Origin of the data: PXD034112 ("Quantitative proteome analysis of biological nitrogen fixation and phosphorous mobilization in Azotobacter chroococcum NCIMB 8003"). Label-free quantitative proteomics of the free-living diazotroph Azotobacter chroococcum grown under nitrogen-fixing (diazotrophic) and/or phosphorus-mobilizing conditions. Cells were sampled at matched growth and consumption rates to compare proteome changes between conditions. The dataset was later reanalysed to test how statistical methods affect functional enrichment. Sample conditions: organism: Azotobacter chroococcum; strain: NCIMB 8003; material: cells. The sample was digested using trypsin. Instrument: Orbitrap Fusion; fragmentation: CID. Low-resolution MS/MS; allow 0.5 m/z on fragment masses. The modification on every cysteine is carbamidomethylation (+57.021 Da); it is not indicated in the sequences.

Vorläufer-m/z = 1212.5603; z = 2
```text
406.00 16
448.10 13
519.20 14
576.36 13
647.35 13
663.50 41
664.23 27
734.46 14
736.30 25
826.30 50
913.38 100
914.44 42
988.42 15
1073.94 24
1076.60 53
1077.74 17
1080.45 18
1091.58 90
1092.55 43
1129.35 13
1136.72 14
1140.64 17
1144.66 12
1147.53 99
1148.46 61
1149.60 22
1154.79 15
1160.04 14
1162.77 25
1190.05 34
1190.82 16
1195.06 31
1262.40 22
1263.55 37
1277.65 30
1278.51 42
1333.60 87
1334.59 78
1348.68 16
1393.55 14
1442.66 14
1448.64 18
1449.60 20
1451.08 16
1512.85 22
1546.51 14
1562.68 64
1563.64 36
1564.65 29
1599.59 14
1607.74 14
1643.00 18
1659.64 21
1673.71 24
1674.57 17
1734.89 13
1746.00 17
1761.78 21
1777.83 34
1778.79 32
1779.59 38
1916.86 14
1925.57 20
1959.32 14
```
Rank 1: KLEEFSQNDADAYSYSGALCR
Match confidence: confident, 99%
PTMs: only the fixed ones
Molecular formula: C103H154N28O38S
Explained intensity: 64%
Neutral mass: 2423.106 Da
Residues whose order the peaks leave open: K1-F5, L19-R21
Fragment matches: 448.10 y3 | 519.20 y4 | 576.36 y5 | 663.50 y6 | 826.30 y7 | 913.38 y8 | 1076.60 y9 | 1147.53 y10 | 1262.40 y11 | 1333.60 y12 | 1448.64 y13 | 1562.68 y14 | 1777.83 y16 | 647.35 b5 | 734.46 b6 | 1091.58 b9 | 1162.77 b10 | 1277.65 b11 | 1348.68 b12 | 1761.78 b15 | 1673.71 y15-NH3 | 1144.66 b10-H2O | 914.44 y8 iso1 | 1077.74 y9 iso1 | 1092.55 b9 iso1 | 1148.46 y10 iso1 | 1334.59 y12 iso1 | 1449.60 y13 iso1 | 1563.64 y14 iso1 | 1674.57 y15-NH3 iso1 | 1778.79 y16 iso1